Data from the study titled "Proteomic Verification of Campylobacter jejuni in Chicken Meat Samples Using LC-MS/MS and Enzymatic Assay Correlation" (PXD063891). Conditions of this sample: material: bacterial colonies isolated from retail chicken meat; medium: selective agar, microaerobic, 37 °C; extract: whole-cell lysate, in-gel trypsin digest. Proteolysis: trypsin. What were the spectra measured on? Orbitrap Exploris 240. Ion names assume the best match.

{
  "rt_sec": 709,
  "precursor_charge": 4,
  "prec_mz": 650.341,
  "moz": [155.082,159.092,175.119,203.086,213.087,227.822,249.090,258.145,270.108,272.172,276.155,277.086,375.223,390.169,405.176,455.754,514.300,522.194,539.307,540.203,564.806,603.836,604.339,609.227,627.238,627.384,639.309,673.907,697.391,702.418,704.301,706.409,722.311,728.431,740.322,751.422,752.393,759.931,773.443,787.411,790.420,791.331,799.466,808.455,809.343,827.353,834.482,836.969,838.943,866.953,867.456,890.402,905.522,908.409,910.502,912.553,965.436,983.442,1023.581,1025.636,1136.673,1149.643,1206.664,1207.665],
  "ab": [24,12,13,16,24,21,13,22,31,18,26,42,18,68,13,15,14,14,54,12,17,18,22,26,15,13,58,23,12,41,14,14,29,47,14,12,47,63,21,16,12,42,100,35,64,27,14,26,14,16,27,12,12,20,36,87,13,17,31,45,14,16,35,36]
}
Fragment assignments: y(2) = 276.155; y(3) = 375.223; y(7) = 773.443; y(8) = 910.502; y(8)(2+) = 455.754; y(9) = 1023.581; y(10) = 1136.673; y(12)(2+) = 673.907; y(13)(2+) = 702.418; y(14)(2+) = 759.931; y(15)(2+) = 808.455; y(15)(3+) = 539.307; y(16)(2+) = 836.969; b(5) = 540.203; b(6) = 627.238; b(7) = 740.322; b(8) = 827.353; b(10) = 983.442; y(2)-H2O = 258.145; y(14)-NH3(2+) = 751.422; b(5)-H2O = 522.194; b(6)-H2O = 609.227; b(7)-H2O = 722.311; b(8)-H2O = 809.343; b(8)-H2O(2+) = 405.176; b(9)-H2O = 908.409; b(10)-H2O = 965.436; int GP = 155.082; int PD = 213.087; int GPD = 270.108
Candidate: ESDAHSLSVGPDGPLLLHDVALVEK [very strong]
PTMs: none; Intensity explained: 45%; Cleavages seen: 15 of 24; Observed mass: 2597.335 Da; Order not fixed by the main ion series: E1-H5, P14-L15, D19-L22, E24-K25